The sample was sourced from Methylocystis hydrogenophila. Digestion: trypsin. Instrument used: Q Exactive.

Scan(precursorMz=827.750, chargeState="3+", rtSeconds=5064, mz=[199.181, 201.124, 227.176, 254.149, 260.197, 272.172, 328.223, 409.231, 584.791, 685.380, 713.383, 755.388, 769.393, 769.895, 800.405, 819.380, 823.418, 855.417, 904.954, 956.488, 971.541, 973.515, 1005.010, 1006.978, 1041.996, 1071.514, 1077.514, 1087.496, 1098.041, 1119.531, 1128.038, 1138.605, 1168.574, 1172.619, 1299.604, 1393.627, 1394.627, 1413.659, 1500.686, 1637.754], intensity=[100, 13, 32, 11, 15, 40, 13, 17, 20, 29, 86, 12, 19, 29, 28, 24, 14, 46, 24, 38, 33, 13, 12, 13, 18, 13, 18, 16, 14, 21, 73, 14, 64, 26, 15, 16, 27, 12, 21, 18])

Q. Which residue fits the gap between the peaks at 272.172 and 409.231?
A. The gap is 137.059, which matches histidine (H), residue mass 137.059.

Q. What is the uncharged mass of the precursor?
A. The m/z less the proton mass (1.00728), all multiplied by 3, is 2480.228 Da.

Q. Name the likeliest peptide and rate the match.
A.
1. LITAANFIHSNMPDGVDYLHPR, probability 99%

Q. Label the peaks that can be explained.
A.
ion	m/z
y2	272.172
y3	409.231
y5	685.380
y6	800.405
y8	956.488
y9	1071.514
y10	1168.574
y10^2	584.791
y12	1413.659
y13	1500.686
y14	1637.754
y14^2	819.380
y18^2	1041.996
y19^2	1077.514
y20^2	1128.038
b2	227.176
b3	328.223
y20-NH3^2	1119.531
a2	199.181

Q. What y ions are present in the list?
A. y2, y3, y5, y6, y8, y9, y10, y12, y13, y14, y18, y19 and y20.

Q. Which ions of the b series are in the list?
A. b2 and b3.

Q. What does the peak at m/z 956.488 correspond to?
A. Ion y8 is the peak at m/z 956.488: the last 8 residues (GVDYLHPR), charge 1+.